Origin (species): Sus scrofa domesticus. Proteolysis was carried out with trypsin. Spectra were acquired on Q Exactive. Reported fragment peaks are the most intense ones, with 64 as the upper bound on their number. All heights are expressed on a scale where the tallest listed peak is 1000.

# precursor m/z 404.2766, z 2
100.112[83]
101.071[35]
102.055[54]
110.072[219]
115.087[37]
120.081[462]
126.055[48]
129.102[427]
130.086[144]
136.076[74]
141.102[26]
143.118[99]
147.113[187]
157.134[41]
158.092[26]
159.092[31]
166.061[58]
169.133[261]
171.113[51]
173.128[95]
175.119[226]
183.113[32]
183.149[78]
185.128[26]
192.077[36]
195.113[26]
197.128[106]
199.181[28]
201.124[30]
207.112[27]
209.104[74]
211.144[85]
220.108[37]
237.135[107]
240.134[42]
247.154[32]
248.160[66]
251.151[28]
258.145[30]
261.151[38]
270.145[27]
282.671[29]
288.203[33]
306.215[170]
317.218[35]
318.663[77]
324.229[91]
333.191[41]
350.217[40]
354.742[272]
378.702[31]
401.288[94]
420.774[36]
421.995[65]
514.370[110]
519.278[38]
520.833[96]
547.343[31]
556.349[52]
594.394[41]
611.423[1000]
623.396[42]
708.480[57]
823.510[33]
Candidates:
* VPPLLIR (prob. 0.99)
Modified residues: none
Chemical formula: C39H70N10O8
Calculated monoisotopic mass: 806.5378 Da
Intensity explained: 40%
Bonds covered: 6 of 6
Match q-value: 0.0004
Neutral mass: 806.539 Da
Order not shown by the fragments: none
Peak assignments: 175.119 y1; 288.203 y2; 401.288 y3; 514.370 y4; 611.423 y5; 306.215 y5²⁺; 708.480 y6; 354.742 y6²⁺; 197.128 b2; 158.092 y1-NH3; 594.394 y5-NH3; 169.133 a2; 324.229 int(PLL)